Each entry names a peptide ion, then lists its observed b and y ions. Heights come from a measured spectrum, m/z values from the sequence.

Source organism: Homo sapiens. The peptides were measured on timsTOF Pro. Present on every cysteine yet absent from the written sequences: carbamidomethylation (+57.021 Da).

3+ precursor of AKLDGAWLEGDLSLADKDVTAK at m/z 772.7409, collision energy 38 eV
218.150 17 y2
243.140 40 b5^2
313.223 39 b3
319.198 83 y3
331.198 42 y6^2
388.711 29 y7^2
418.266 27 y4
424.230 30 y8^2
428.240 30 b8^2
428.250 100 b4
480.772 45 y9^2
492.761 23 b9^2
524.288 57 y10^2
533.293 32 y5
556.309 67 b6
578.785 41 b11^2
580.830 45 y11^2
635.327 44 b12^2
638.343 17 y12^2
661.388 18 y6
666.854 19 y13^2
731.375 17 y14^2
742.388 44 b7
776.415 65 y7
787.917 17 y15^2
828.417 19 b16^2
847.452 40 y8
855.472 33 b8
880.957 11 y16^2
892.465 34 b17^2
944.986 26 y18^2
960.536 50 y9
984.515 50 b9
999.513 26 b19^2
1002.500 45 y19^2
1047.568 9 y10
1050.036 17 b20^2
1059.042 14 y20^2
1085.555 16 b21^2
1156.563 15 b11
1160.652 32 y11
1461.743 9 y14

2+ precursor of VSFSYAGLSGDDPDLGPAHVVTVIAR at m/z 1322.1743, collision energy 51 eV
359.240 41 y3
458.309 19 y4
559.356 22 y5
655.309 74 b6
757.493 70 y7
825.414 19 b8
894.552 76 y8
1084.495 67 b11
1119.663 52 y11
1199.521 100 b12
1411.601 22 b14
1444.827 43 y14
1581.707 19 b16

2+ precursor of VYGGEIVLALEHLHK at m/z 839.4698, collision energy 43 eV
263.139 49 b2
284.172 56 y2
320.160 23 b3
377.182 50 b4
397.256 50 y3
506.225 84 b5
534.315 46 y4
619.309 100 b6
663.357 92 y5
718.377 34 b7
776.441 70 y6
831.461 22 b8
847.478 59 y7
902.498 41 b9
960.562 18 y8
1059.631 67 y9
1172.715 20 y10
1281.684 35 b12
1301.758 9 y11
1415.801 10 y13

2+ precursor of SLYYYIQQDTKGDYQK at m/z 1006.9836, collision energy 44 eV
364.187 51 b3
438.235 47 y3
527.250 67 b4
553.262 97 y4
610.283 100 y5
690.313 61 b5
738.378 25 y6
803.397 11 b6
839.426 57 y7
931.456 24 b7
954.453 47 y8
1059.515 74 b8
1082.511 59 y9
1174.542 47 b9
1210.570 65 y10
1275.589 12 b10
1323.654 14 y11
1486.717 11 y12

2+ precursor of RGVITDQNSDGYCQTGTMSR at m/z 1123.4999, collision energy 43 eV
642.357 100 b6
884.458 53 b8
1086.517 56 b10
1143.539 22 b11
1160.482 24 y10

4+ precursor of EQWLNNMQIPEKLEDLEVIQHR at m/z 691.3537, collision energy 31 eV
258.108 35 b2
312.178 39 y2
326.698 54 y5^2
391.219 29 y6^2
440.236 30 y3
444.188 25 b3
447.761 53 y7^2
505.275 24 y8^2
553.320 100 y4
569.796 43 y9^2
652.389 8 y5
671.315 60 b5
690.386 9 y11^2
754.907 18 y12^2
781.432 55 y6
785.358 53 b6
803.433 77 y13^2
859.975 59 y14^2
894.516 42 y7
916.398 9 b7
924.005 27 y15^2
989.525 47 y16^2
991.488 10 b16^2
1009.543 19 y8
1044.457 45 b8
1056.009 82 b17^2
1103.568 42 y18^2
1138.585 11 y9
1157.541 9 b9
1160.110 31 y19^2
1251.669 20 y10

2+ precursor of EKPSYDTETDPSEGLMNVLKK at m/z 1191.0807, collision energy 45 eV
601.403 51 y5
720.320 72 b6
1051.458 62 b9
1166.485 100 b10
1215.677 19 y11

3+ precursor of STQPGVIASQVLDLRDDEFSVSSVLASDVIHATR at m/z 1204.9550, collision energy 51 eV
347.204 36 y3
484.263 95 y4
541.801 32 y10^2
570.288 62 b6
597.347 66 y5
683.372 93 b7
696.415 30 y6
754.409 43 b8
811.442 15 y7
898.463 30 b17^2
898.474 100 y8
969.500 51 b10
969.511 53 y9
1024.500 64 y19^2
1082.595 58 y10
1159.093 30 y21^2
1181.652 27 b12
1181.664 62 y11
1266.135 34 b24^2
1296.679 39 b13
1430.228 41 y26^2
1465.746 65 y27^2
1648.860 30 y31^2

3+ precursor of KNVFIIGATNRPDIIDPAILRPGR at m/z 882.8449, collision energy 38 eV
342.214 35 b3
356.235 20 y6^2
440.280 100 y8^2
485.294 25 y4
602.366 34 b5
610.877 34 y11^2
715.450 26 b6
770.436 20 b14^2
879.552 47 y8
884.491 19 b16^2
966.542 34 y18^2
994.579 15 y9
1023.084 33 y19^2
1107.663 27 y10
1153.161 17 y21^2
1202.695 18 y22^2

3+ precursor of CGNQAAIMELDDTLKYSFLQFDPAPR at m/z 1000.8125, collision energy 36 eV
272.172 36 y2
332.102 89 b3
343.209 25 y3
440.262 47 y4
460.161 89 b4
472.253 42 y8^2
531.198 75 b5
545.788 24 y9^2
555.289 100 y5
602.235 65 b6
670.835 58 y11^2
702.357 10 y6
715.319 82 b7
734.883 89 y12^2
830.416 43 y7
830.887 24 b15^2
841.949 53 y14^2
846.360 31 b8
912.419 31 b16^2
943.500 31 y8
956.976 64 y16^2
975.402 28 b9
1013.518 100 y17^2
1029.469 34 b18^2
1078.039 47 y18^2
1086.011 27 b19^2
1090.568 41 y9
1143.559 71 y19^2
1150.040 32 b20^2
1200.101 55 y20^2
1235.620 47 y21^2
1271.138 67 y22^2
1281.088 12 b22^2
1335.168 29 y23^2
1340.663 44 y11

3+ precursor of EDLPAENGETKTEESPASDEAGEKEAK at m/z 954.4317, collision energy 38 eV
358.161 9 b3
475.287 29 y4
616.294 60 y12^2
659.810 100 y13^2
661.352 27 y6
707.820 64 b13^2
724.331 52 y14^2
732.389 42 y7
769.336 31 b7
815.858 36 b15^2
943.419 21 b18^2
953.947 38 y18^2
955.400 8 b9
1046.979 25 y20^2
1168.522 17 y22^2
1231.580 48 y12
1252.567 18 y24^2
1309.109 48 y25^2
1358.091 30 b26^2